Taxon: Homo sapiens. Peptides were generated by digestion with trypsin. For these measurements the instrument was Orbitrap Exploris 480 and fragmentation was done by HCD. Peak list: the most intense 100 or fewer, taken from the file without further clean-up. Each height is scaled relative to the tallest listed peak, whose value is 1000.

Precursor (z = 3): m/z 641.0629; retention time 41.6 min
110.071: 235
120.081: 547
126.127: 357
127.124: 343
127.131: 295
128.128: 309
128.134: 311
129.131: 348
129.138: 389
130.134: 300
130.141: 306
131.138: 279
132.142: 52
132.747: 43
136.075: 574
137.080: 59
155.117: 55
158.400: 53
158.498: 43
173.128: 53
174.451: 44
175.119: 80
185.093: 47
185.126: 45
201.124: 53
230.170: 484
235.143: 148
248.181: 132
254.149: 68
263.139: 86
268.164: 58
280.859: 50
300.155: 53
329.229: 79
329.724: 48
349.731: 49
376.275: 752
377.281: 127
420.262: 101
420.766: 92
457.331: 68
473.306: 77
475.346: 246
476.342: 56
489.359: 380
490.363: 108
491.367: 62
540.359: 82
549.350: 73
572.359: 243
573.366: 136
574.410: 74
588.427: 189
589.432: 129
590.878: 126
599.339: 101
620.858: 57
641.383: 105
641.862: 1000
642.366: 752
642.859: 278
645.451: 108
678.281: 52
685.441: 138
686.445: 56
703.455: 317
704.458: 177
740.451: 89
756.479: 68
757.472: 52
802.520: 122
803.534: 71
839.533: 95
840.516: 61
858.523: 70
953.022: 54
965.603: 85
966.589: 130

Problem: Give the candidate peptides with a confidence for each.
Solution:
1. VK(tmt)DLATVYVDVLK(tmt)	99%

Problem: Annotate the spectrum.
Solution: 126.13 -> tag reporter; 127.12 -> tag reporter; 127.13 -> tag reporter; 128.13 -> tag reporter; 128.13 -> tag reporter; 129.13 -> tag reporter; 129.14 -> tag reporter; 130.13 -> tag reporter; 130.14 -> tag reporter; 131.14 -> tag reporter; 132.14 -> tag reporter isotope; 136.08 -> imm. Y; 137.08 -> imm. Y isotope; 173.13 -> internal-TV-CO; 185.13 -> internal-LA; 201.12 -> internal-TV; 230.17 -> tag ion; 235.14 -> internal-VY-CO; 263.14 -> internal-VY; 300.16 -> internal-DLA; 376.28 -> y1; 377.28 -> y1 isotope; 420.26 -> b6-H2O++; 420.77 -> b6-H2O++ isotope; 457.33 -> b2; 489.36 -> y2; 490.36 -> y2 isotope; 491.37 -> y2 2nd isotope; 572.36 -> b3; 573.37 -> b3 isotope; 588.43 -> y3; 589.43 -> y3 isotope; 685.44 -> b4; 686.45 -> b4 isotope; 703.46 -> y4; 704.46 -> y4 isotope; 756.48 -> b5; 802.52 -> y5

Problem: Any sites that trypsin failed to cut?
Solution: missed=1; after K2.

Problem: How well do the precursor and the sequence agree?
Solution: theoretical_mz=641.0640; error=-1.7 ppm.